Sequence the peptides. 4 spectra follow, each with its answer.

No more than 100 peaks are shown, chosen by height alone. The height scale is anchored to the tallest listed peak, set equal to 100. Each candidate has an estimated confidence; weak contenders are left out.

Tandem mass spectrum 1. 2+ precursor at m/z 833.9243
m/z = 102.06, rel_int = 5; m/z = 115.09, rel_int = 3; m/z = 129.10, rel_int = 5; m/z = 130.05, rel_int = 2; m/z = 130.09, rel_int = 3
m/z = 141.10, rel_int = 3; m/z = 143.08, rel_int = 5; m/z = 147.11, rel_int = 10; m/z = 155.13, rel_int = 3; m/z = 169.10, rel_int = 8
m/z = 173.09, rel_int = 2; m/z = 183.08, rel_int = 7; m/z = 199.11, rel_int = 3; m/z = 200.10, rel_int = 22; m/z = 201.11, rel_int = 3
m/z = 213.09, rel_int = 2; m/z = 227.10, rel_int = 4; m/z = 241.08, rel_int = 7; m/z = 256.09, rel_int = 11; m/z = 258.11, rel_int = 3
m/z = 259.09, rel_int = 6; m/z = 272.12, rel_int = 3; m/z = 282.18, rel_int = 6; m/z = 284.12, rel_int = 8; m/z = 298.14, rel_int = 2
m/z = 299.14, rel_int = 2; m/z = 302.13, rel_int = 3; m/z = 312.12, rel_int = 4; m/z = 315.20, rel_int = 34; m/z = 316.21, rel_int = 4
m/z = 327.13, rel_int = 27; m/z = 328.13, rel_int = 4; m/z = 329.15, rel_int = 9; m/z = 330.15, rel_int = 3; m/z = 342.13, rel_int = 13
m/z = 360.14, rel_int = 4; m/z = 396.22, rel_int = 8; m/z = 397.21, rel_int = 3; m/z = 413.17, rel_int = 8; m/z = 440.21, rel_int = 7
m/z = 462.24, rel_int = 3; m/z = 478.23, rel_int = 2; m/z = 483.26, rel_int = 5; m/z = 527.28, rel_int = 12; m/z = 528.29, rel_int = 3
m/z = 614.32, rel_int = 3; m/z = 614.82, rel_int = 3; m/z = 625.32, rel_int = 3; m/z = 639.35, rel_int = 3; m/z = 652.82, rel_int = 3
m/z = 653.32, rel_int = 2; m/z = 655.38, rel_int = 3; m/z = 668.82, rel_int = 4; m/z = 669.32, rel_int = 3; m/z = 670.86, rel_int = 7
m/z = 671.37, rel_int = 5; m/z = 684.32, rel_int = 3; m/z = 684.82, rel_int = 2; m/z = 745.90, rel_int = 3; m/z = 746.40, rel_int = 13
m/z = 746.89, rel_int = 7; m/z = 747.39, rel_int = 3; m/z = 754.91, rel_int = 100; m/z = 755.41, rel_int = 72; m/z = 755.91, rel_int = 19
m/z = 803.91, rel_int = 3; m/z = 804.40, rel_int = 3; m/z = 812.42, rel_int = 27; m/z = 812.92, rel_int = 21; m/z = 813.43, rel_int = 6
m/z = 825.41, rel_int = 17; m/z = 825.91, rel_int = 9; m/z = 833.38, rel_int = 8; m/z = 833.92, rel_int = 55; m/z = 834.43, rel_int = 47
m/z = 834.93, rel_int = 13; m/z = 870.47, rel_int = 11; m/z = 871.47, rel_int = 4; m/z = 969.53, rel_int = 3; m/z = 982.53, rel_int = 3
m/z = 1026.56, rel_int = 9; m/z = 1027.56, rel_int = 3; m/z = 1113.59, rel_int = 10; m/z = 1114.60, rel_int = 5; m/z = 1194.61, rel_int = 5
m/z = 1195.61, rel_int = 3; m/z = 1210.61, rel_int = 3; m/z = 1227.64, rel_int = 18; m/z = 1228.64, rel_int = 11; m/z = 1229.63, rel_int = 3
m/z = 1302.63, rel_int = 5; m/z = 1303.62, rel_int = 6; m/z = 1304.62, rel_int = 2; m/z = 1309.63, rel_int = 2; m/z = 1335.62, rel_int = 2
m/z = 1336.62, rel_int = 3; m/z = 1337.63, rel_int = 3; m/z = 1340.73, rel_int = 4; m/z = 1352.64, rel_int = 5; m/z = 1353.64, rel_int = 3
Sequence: [Carbamyl]-DPALNSGVSQKPDPAK
Confidence: almost certain, 99%
Matched peaks: 129.10 (y1-H2O), 130.09 (y1-NH3), 141.10 (internal-PA-CO), 147.11 (y1), 169.10 (internal-PA), 213.09 (internal-PD), 256.09 (b2), 282.18 (internal-PAL), 284.12 (internal-DPA), 299.14 (a3), 315.20 (y3), 316.21 (y3 13C), 327.13 (b3), 328.13 (b3 13C), 396.22 (internal-PALN), 440.21 (b4), 483.26 (internal-PALNS), 527.28 (y5), 528.29 (y5 13C), 614.32 (y12²⁺), 614.82 (y12²⁺ 13C), 655.38 (y6), 670.86 (y13²⁺), 671.37 (y13²⁺ 13C), 745.90 (y15-H2O²⁺), 746.40 (y15-NH3²⁺), 746.89 (y15-NH3²⁺ 13C), 747.39 (y15-NH3²⁺ 13C2), 754.91 (y15²⁺), 755.41 (y15²⁺ 13C), 755.91 (y15²⁺ 13C2), 825.41 (precursor-NH3²⁺), 825.91 (precursor-NH3²⁺ 13C), 833.92 (precursor²⁺), 834.43 (precursor²⁺ 13C), 834.93 (precursor²⁺ 13C2), 870.47 (y8), 871.47 (y8 13C), 969.53 (y9), 1026.56 (y10), 1027.56 (y10 13C), 1113.59 (y11), 1114.60 (y11 13C), 1210.61 (y12-NH3), 1227.64 (y12), 1228.64 (y12 13C), 1335.62 (b13-NH3), 1336.62 (b13-NH3 13C), 1337.63 (b13-NH3 13C2), 1340.73 (y13), 1352.64 (b13), 1353.64 (b13 13C)

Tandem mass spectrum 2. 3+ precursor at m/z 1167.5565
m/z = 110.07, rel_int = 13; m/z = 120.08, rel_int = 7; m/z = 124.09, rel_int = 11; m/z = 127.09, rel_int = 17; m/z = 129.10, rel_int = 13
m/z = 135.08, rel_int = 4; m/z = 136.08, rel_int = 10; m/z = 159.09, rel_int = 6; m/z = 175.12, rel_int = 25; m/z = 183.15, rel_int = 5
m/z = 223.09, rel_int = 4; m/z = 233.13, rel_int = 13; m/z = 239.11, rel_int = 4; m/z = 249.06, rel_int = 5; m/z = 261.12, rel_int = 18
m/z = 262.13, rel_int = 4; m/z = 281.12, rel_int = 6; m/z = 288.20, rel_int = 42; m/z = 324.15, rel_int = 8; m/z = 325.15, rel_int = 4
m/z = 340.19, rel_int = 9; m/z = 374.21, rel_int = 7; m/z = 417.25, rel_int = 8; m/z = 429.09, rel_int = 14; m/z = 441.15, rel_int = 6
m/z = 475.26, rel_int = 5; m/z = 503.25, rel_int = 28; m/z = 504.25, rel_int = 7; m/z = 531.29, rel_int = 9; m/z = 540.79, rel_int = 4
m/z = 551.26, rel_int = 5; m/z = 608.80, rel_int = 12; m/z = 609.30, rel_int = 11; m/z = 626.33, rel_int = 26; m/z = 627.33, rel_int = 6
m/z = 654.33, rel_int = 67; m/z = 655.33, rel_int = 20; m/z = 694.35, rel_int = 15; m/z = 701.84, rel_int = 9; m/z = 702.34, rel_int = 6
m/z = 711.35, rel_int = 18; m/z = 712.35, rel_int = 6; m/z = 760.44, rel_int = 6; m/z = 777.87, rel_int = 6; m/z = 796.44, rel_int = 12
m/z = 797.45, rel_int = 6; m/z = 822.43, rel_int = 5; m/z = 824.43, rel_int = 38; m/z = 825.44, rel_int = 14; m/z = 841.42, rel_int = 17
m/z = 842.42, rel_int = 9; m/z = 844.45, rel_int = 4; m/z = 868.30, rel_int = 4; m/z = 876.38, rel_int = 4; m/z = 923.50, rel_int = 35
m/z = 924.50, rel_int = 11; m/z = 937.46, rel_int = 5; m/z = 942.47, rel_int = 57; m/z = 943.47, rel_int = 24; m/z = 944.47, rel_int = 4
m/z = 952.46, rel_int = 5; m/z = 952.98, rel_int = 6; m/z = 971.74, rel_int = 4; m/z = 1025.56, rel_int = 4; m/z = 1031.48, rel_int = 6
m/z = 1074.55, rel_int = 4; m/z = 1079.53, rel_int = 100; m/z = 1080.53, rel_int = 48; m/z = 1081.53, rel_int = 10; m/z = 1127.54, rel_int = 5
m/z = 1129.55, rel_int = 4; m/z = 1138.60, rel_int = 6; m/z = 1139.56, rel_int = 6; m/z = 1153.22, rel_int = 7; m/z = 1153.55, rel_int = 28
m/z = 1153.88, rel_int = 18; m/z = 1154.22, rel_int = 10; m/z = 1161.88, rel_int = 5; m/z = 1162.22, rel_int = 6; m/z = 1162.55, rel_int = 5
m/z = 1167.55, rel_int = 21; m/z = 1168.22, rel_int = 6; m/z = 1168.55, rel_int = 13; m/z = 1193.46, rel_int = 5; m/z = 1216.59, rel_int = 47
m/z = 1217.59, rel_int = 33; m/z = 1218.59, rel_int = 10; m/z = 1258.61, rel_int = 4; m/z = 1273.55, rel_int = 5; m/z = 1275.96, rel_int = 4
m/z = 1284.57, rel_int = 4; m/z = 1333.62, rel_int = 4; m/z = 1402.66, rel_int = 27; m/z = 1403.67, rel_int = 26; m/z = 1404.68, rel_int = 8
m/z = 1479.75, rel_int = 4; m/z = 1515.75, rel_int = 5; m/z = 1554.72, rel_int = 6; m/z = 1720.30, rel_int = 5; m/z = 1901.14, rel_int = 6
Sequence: YPIEHGIITNWDDMEK[Carbamyl]IWHHTFYNELR
Confidence: almost certain, 99%
Matched peaks: 110.07 (imm. H), 120.08 (imm. F), 136.08 (imm. Y), 159.09 (imm. W), 175.12 (y1), 233.13 (a2), 239.11 (internal-HT), 261.12 (b2), 262.13 (b2 13C), 288.20 (y2), 324.15 (internal-WH), 340.19 (internal-PIE), 374.21 (b3), 417.25 (y3), 475.26 (a4), 503.25 (b4), 504.25 (b4 13C), 531.29 (y4), 608.80 (y9²⁺), 609.30 (y9²⁺ 13C), 654.33 (b11-NH3²⁺), 694.35 (y5), 701.84 (y10²⁺), 702.34 (y10²⁺ 13C), 711.35 (b12-H2O²⁺), 777.87 (b13²⁺), 841.42 (y6), 842.42 (y6 13C), 923.50 (b8), 924.50 (b8 13C), 942.47 (y7), 943.47 (y7 13C), 944.47 (y7 13C2), 1031.48 (y15²⁺), 1079.53 (y8), 1080.53 (y8 13C), 1081.53 (y8 13C2), 1138.60 (b10), 1161.88 (precursor-NH3³⁺), 1162.22 (precursor-NH3³⁺ 13C), 1162.55 (precursor-NH3³⁺ 13C2), 1167.55 (precursor³⁺), 1216.59 (y9), 1217.59 (y9 13C), 1218.59 (y9 13C2), 1402.66 (y10), 1403.67 (y10 13C), 1404.68 (y10 13C2), 1515.75 (y11), 1554.72 (b13)

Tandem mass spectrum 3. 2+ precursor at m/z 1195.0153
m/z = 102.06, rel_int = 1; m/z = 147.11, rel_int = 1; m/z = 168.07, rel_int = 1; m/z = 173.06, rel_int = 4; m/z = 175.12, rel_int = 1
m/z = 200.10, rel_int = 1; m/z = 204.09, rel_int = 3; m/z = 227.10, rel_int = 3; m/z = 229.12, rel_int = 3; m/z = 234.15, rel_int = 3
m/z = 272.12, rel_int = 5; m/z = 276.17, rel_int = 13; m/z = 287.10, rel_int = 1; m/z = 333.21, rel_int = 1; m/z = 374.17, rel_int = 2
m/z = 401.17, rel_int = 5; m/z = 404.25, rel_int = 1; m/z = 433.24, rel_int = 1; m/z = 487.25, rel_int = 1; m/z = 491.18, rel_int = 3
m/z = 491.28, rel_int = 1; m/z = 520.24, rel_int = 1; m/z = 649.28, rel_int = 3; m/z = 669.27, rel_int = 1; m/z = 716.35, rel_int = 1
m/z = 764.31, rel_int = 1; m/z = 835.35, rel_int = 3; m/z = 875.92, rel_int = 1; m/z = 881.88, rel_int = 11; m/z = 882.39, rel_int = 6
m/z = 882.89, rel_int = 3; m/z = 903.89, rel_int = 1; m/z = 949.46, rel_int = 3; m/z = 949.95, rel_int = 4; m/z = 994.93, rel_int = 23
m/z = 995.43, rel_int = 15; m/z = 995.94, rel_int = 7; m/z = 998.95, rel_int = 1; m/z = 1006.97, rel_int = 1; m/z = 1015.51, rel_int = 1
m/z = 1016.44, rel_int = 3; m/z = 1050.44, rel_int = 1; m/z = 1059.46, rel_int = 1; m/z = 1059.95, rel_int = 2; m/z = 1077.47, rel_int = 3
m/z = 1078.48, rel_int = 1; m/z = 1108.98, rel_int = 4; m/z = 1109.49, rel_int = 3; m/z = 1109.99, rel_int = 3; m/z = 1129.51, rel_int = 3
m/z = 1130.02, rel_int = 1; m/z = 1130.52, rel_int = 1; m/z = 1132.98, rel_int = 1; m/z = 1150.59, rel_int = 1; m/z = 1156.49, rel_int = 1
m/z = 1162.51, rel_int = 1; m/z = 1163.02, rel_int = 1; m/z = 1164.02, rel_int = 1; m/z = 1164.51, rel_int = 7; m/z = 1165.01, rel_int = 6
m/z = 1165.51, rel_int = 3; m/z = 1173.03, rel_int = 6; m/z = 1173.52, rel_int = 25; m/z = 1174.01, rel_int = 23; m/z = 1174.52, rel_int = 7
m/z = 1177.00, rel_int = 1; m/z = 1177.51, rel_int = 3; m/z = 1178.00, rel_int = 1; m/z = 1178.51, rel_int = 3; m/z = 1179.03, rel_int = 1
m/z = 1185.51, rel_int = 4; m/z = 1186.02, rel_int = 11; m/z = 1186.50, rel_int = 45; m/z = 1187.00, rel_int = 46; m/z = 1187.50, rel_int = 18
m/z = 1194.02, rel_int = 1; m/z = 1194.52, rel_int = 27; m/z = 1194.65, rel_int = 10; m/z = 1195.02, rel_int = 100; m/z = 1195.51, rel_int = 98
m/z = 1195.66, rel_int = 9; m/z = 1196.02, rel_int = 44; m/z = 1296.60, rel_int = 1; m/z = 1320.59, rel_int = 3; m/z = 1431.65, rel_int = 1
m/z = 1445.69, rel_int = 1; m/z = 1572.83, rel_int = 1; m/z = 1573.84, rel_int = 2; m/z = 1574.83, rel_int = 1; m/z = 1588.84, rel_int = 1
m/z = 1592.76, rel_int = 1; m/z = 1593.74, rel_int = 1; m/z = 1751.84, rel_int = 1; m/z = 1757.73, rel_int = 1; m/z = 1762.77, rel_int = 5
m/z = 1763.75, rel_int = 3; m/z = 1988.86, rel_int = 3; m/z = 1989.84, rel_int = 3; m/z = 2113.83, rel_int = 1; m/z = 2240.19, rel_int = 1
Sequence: [Carbamyl]-EVEPEPTEDKDLEADEEDTR
Confidence: almost certain, 99%
Matched peaks: 102.06 (imm. E), 173.06 (b1), 175.12 (y1), 227.10 (internal-EP), 229.12 (internal-VE), 272.12 (b2), 276.17 (y2), 374.17 (y3-NH3), 401.17 (b3), 520.24 (y4), 649.28 (y5), 669.27 (internal-PEPTED), 764.31 (y6), 835.35 (y7), 881.88 (y15²⁺), 882.39 (y15²⁺ 13C), 882.89 (y15²⁺ 13C2), 994.93 (y17²⁺), 995.43 (y17²⁺ 13C), 995.94 (y17²⁺ 13C2), 1050.44 (y18-H2O²⁺), 1059.46 (y18²⁺), 1059.95 (y18²⁺ 13C), 1077.47 (y9), 1078.48 (y9 13C), 1108.98 (y19²⁺), 1109.49 (y19²⁺ 13C), 1109.99 (y19²⁺ 13C2), 1186.02 (precursor-H2O²⁺), 1186.50 (precursor-NH3²⁺), 1187.00 (precursor-NH3²⁺ 13C), 1187.50 (precursor-NH3²⁺ 13C2), 1195.02 (precursor²⁺), 1195.51 (precursor²⁺ 13C), 1196.02 (precursor²⁺ 13C2), 1320.59 (y11), 1762.77 (y15), 1988.86 (y17), 1989.84 (y17 13C), 2113.83 (b18)

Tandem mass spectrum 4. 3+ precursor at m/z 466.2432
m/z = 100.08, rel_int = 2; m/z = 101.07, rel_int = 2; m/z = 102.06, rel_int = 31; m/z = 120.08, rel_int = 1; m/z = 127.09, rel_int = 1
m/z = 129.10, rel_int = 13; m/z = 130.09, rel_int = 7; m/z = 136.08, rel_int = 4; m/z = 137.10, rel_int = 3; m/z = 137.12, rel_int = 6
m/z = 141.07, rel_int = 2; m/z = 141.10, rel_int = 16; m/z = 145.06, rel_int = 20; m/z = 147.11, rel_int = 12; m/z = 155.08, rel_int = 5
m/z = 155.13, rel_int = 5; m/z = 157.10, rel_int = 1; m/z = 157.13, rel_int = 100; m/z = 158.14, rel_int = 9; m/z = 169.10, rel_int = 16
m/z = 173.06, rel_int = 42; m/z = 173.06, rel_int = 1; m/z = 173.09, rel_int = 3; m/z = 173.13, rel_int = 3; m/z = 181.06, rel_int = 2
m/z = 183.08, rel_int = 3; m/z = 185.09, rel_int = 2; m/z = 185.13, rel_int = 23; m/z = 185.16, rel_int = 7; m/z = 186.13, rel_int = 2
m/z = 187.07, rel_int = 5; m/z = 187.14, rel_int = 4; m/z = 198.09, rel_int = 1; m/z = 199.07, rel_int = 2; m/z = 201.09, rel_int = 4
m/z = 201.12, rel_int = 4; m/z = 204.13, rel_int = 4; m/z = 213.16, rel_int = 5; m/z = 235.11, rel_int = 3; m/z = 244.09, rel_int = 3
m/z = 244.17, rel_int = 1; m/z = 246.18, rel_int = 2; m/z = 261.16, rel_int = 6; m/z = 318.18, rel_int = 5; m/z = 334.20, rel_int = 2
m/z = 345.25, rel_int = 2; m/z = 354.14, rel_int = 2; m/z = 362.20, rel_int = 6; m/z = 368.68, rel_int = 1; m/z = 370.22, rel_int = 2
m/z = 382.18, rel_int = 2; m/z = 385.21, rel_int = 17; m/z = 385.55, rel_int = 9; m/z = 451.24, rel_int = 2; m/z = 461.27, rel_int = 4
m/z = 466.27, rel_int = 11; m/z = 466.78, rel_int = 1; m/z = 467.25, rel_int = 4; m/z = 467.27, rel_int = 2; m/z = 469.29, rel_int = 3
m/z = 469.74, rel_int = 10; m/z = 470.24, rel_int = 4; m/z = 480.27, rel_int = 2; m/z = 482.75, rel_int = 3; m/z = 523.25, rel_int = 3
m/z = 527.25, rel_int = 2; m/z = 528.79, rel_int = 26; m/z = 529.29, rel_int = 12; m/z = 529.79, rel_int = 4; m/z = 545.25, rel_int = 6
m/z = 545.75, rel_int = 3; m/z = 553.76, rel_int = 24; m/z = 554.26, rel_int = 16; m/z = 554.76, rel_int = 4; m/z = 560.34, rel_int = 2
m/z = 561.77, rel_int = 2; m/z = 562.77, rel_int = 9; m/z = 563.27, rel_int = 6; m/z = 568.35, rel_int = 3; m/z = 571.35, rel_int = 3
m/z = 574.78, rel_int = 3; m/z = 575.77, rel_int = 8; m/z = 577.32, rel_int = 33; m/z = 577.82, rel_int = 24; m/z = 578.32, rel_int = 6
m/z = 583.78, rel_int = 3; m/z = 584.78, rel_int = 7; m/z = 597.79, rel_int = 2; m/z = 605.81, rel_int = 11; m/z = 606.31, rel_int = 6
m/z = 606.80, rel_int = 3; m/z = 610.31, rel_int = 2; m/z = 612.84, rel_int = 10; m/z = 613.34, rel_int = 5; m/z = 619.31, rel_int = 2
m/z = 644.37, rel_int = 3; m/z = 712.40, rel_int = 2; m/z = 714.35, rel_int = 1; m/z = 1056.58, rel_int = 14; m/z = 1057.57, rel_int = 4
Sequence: [Carbamyl]-EAPPMEKPEVVK
Confidence: almost certain, 99%
Matched peaks: 102.06 (imm. E), 129.10 (y1-H2O), 130.09 (y1-NH3), 145.06 (a1), 147.11 (y1), 173.06 (b1), 173.13 (y3²⁺), 244.09 (b2), 246.18 (y2), 345.25 (y3), 385.21 (y10³⁺), 385.55 (y10³⁺ 13C), 480.27 (y8²⁺), 528.79 (y9²⁺), 529.29 (y9²⁺ 13C), 529.79 (y9²⁺ 13C2), 571.35 (y5), 577.32 (y10²⁺), 577.82 (y10²⁺ 13C), 578.32 (y10²⁺ 13C2), 612.84 (y11²⁺), 613.34 (y11²⁺ 13C), 1056.58 (y9), 1057.57 (y9 13C)

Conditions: Biological source: Homo sapiens. Cleaved with trypsin. Fragmentation used: HCD.